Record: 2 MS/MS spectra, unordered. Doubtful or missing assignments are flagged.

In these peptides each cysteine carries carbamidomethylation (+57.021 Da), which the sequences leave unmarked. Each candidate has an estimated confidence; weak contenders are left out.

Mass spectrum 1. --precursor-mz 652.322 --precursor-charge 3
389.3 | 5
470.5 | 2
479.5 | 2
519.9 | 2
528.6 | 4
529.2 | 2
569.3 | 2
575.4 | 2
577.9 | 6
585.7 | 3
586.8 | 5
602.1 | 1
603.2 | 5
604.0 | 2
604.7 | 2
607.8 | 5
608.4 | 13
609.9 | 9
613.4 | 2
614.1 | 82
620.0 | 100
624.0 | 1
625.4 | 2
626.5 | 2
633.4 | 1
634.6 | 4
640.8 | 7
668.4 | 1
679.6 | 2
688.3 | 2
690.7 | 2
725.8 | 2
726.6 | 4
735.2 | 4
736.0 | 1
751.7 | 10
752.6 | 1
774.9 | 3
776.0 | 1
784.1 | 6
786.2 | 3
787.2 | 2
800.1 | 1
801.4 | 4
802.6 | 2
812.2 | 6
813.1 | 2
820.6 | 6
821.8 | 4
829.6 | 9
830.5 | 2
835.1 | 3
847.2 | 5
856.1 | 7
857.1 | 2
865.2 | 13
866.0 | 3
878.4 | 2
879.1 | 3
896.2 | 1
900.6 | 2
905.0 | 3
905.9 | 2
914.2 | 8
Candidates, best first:
1) KASS[Phospho]GSADRDVILADLEK (uncertain)
2) KASSGS[Phospho]ADRDVILADLEK (outside chance)
3) KAS[Phospho]SGSADRDVILADLEK (outside chance)
Localization is not certain.
Protein: Remorin (DBP, O80837)
Residues: 61-78
Ion assignments under the best match: 620.0 parent-H3PO4+++, 865.2 y17-H3PO4++, 751.7 y14++, 829.6 y16-H3PO4++, 609.9 y17+++, 914.2 y17++, 856.1 b17-H3PO4++, 389.3 y3, 801.4 y7, 688.3 y6, 479.5 b10-H3PO4++, 802.6 y7 isotope

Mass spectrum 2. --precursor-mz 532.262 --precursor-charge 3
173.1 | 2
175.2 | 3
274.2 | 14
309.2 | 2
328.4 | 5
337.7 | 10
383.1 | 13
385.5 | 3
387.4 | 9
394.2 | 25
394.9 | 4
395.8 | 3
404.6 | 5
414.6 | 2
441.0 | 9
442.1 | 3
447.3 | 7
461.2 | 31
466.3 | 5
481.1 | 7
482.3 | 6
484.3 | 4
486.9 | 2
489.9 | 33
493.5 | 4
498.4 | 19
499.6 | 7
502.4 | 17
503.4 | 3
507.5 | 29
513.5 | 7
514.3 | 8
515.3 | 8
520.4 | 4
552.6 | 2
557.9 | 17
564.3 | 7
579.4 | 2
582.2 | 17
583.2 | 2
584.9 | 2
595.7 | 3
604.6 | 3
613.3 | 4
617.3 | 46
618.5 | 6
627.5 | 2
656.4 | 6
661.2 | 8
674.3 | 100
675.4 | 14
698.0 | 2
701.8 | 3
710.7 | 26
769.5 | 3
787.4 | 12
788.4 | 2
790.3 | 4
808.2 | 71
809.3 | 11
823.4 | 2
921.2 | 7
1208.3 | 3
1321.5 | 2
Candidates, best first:
1) SIS[Phospho]ITPEIGDDIVR (uncertain)
2) S[Phospho]ISITPEIGDDIVR (uncertain)
Localization is not certain.
Ion assignments under the best match: 674.3 y6, 808.2 b7, 617.3 y5, 489.9 b9++, 461.2 b8++, 507.5 y9++, 710.7 b13++, 394.2 y7++, 498.4 b10-H3PO4++ or y9-H2O++, 502.4 y4, 582.2 b5, 557.9 y10++, 675.4 y6 isotope, 274.2 y2, 383.1 b4-H3PO4, 787.4 y7, 809.3 b7 isotope, 337.7 y6++, 387.4 y3, 441.0 b9-H3PO4++, 661.2 b12++ or b6-H2O, 564.3 b5-H2O, 618.5 y5 isotope, 656.4 y6-H2O, 790.3 b7-H2O, 175.2 y1, 503.4 y4 isotope, 698.0 y12++, 788.4 y7 isotope, 823.4 b8-H3PO4, 1321.5 b12, 173.1 a2, 309.2 y5++, 583.2 b5 isotope

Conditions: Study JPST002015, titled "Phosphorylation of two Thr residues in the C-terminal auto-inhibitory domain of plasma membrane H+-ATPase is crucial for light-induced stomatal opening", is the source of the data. Derived from Arabidopsis thaliana. The proteins had been digested by trypsin. Mass spectrometer used: LTQ Orbitrap. Fragment masses are of low resolution, good to about 0.5 m/z.